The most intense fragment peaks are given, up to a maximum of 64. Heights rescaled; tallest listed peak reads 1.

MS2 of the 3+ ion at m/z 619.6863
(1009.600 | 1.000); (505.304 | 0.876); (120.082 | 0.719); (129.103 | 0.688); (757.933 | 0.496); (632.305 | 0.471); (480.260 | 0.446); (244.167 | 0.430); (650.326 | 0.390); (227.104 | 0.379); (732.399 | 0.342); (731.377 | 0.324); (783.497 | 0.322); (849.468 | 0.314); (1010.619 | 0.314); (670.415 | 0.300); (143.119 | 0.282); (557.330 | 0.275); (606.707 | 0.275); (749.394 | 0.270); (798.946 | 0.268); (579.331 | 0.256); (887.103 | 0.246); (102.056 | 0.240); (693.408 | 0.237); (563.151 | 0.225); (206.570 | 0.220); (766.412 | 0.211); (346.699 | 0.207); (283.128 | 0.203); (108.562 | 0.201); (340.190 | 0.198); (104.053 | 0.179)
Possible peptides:
  VGSATSFVVPELLALEPK - fairly high
Theoretical neutral mass: 1856.0295 Da
Matched intensity: 61%
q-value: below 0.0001
Protein: Oligopeptidase F (DEACI_1797, A0A8S0WN92)
Protein positions: 106-123
Stretches of unproven order: V1-F7, P10-E11, A14-E16, P17-K18
Annotation: 102.056 is E immonium, 120.082 is F immonium, 129.103 is a2, 227.104 is int(PE), 244.167 is y2, 340.190 is int(PEL), 505.304 is y9++, 557.330 is y5, 632.305 is b7-H2O, 650.326 is b7, 670.415 is y6, 731.377 is b8-H2O, 749.394 is b8, 783.497 is y7, 798.946 is y15-NH3++, 1009.600 is y9

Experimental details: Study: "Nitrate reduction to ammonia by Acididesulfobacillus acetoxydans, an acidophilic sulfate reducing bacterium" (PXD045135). Source organism: Acididesulfobacillus acetoxydans. The sample: strain: DSM 29876; material: cells; medium: anoxic basal medium with glycerol and yeast extract; time: mid-exponential phase; treatment: nitrate as electron acceptor (20 mM nitrate). Protein cleavage by trypsin. The mass spectrometer used was Orbitrap Exploris 480, with HCD as the fragmentation method.